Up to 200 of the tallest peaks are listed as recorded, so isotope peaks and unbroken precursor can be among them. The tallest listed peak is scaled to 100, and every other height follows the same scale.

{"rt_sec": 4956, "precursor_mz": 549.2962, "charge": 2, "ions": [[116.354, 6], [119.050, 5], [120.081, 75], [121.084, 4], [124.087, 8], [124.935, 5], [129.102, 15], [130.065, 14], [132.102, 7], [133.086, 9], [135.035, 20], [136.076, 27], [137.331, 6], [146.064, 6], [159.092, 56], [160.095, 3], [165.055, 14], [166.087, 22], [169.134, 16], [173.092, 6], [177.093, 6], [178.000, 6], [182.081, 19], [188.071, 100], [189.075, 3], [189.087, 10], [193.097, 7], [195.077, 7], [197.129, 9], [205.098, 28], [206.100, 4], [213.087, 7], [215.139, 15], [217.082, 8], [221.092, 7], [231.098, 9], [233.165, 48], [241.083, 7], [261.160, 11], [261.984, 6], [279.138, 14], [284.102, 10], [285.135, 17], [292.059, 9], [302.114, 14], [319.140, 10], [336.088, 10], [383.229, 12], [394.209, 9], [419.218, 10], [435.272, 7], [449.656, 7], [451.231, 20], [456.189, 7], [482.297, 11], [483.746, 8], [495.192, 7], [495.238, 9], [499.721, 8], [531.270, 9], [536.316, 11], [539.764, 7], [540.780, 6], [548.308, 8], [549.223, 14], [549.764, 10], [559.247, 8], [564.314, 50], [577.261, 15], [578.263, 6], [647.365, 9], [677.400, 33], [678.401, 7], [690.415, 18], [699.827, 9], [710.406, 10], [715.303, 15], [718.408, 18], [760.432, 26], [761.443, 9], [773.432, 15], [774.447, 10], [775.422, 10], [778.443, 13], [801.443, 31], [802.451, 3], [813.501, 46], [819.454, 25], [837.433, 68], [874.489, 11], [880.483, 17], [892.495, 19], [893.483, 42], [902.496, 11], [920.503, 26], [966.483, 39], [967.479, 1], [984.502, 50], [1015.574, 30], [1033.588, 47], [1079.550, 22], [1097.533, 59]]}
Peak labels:
132.102 → y1 +L
279.138 → y2 +M[Oxidation]
837.433 → y7
419.218 → y7^2
984.502 → y8 +F
261.160 → b2 +IF
647.365 → b5 +MRV
718.408 → b6 +A
819.454 → b7 +T
966.483 → b8 +M[Oxidation]
483.746 → b8^2
215.139 → y2-CH4SO
773.432 → y7-CH4SO
920.503 → y8-CH4SO
531.270 → b4-NH3
801.443 → b7-H2O
902.496 → b8-CH4SO
233.165 → a2
690.415 → a6
540.780 → p-NH3^2
120.081 → immonium F
121.084 → immonium F 13C
802.451 → b7-H2O 13C
967.479 → b8 13C
Possible sequences:
1) IFMRVATM[Oxidation]L	0.99
Modifications: oxidation on M8
Elemental formula: C49H84N12O12S2
Error: +0.5 ppm
Explained intensity: 30%
Bond coverage: 6 of 8
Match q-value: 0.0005
Precursor neutral mass: 1096.578 Da
Order taken from the database: M3-V5

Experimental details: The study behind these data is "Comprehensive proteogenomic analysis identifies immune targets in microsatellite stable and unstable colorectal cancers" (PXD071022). The sample material stems from Homo sapiens. The sample: material: primary tumor tissue (sigmoid colon); clinical group: colon adenocarcinoma; extract: HLA class I peptides (W6/32 immunoprecipitation). Undigested sample; no protease applied. For these measurements the instrument was Orbitrap Ascend.